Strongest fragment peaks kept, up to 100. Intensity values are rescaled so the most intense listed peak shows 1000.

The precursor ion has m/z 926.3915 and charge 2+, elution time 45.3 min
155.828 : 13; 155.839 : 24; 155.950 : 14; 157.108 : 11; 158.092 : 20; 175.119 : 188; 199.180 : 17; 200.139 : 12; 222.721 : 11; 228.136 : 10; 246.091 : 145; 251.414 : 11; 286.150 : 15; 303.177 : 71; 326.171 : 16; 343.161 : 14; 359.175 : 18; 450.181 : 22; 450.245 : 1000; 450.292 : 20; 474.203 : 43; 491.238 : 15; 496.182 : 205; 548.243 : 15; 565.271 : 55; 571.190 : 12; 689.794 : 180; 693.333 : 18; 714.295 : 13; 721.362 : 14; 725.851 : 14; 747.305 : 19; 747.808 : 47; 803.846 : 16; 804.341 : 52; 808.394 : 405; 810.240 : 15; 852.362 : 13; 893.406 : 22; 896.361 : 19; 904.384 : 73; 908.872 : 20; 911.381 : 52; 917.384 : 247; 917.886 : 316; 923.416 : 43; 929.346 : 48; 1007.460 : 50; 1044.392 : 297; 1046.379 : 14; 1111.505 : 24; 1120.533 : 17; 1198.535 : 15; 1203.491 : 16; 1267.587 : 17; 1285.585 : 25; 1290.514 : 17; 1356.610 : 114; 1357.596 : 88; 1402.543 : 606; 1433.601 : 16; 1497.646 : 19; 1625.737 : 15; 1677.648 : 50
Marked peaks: 175.119 is y1 +R; 303.177 is y3 +GA; 450.245 is y4 +F; 565.271 is y5 +D; 721.362 is y7 +GV; 808.394 is y8 +S; 923.416 is y9 +D; 1111.505 is y11 +ST; 1198.535 is y12 +S; 1356.610 is y14 +AS; 747.305 is y15^2+ +D(na); 803.846 is y16^2+ +I; 246.091 is b2 +MN; 359.175 is b3 +I; 496.182 is b4 +D(na); 1044.392 is b10; 1402.543 is b14; 1677.648 is b17 +FGA; 157.108 is y1-18; 158.092 is y1-17; 286.150 is y3-17; 548.243 is y5-17; 852.362 is y17-17^2+; 917.384 is precursor-18^2+; 917.886 is precursor-17^2+; 200.139 is int(NI-28); 228.136 is int(NI)
Candidates:
1) MNIDASSSTDSGVDFGAR + a sodium ion in place of a proton (+21.982 Da) (site open) [0.90]
Organism: Paracoccus denitrificans

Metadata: The origin of the sample is Paracoccus denitrificans SD1. Experimental condition: material: cells. Protease for the digest: trypsin. The fragmentation method was HCD, and the measurements were made on Orbitrap Exploris 480.